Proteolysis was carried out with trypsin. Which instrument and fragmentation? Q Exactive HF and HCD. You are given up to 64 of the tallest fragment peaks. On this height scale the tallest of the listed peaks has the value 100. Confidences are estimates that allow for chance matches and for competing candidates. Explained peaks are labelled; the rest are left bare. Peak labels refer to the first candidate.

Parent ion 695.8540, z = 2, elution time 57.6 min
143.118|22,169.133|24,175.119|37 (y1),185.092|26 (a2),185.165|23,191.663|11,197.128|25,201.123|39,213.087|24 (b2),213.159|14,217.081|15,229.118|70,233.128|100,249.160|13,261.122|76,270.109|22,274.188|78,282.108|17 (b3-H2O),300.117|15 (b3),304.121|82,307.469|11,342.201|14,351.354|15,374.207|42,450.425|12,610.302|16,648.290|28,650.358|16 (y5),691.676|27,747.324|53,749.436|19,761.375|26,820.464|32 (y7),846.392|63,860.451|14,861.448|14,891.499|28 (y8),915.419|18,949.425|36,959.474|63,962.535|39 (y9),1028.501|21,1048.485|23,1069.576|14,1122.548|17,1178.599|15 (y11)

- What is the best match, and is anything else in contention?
  DPSEAAAVLQYAR
Confidence: 99%

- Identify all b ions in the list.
  b2 and b3.

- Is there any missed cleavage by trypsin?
  No site was missed.

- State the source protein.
  Arginyl-tRNA--protein transferase 1 (ATE1, A0AAA9SIF0), residues 534 to 546.